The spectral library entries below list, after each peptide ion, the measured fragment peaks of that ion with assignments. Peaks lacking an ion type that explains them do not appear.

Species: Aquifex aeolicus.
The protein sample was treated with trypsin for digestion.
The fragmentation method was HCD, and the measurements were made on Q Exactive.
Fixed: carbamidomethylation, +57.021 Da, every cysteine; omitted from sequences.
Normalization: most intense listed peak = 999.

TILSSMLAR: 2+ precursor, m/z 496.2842
(173.128;28) = int LS-CO
(175.119;127) = y1
(187.144;914) = a2
(199.180;119) = int IL-CO
(201.124;37) = int LS
(215.139;289) = b2
(227.176;33) = int IL
(342.209;30) = y3-NH3
(359.238;37) = y3
(577.313;127) = y5
(664.345;433) = y6
(759.418;45) = y7-H2O
(777.428;999) = y7
Confidence: 99%

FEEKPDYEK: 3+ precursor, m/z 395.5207
(249.123;327) = a2
(258.145;118) = y2-H2O
(276.156;71) = y2
(277.120;83) = b2
(326.154;74) = y5++
(376.149;133) = int PDY
(390.201;73) = y6++
(439.219;207) = y3
(445.718;120) = y7-H2O++
(505.193;158) = int PDYE
(510.238;420) = y8-H2O++
(554.245;125) = y4
(633.287;74) = y5-H2O
(651.299;999) = y5
(779.394;112) = y6
Confidence: 99%

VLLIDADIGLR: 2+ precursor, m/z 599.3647
(171.113;34) = int IG
(175.119;140) = y1
(185.165;744) = a2
(199.181;342) = int LL-CO
(201.123;110) = int ID-CO
(213.160;871) = b2
(227.175;173) = int LL
(229.118;112) = int ID
(326.243;264) = b3
(342.204;44) = int LID
(345.224;68) = y3
(415.184;35) = int IDAD
(458.308;354) = y4
(573.336;80) = y5
(644.372;349) = y6
(759.399;999) = y7
(872.483;785) = y8
(985.566;844) = y9
(1098.658;71) = y10
Confidence: 99%

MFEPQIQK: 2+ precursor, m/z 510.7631
(226.120;202) = int PQ
(249.124;88) = int FE-CO
(251.122;999) = a2
(258.145;101) = y2-NH3
(275.171;122) = y2
(277.119;139) = int FE
(279.117;286) = b2
(339.203;110) = int PQI
(388.255;131) = y3
(408.158;74) = b3
(467.261;90) = int PQIQ
(516.316;73) = y4
(613.368;890) = y5
(724.400;303) = y6-H2O
(742.410;285) = y6
(889.481;278) = y7
Confidence: 99%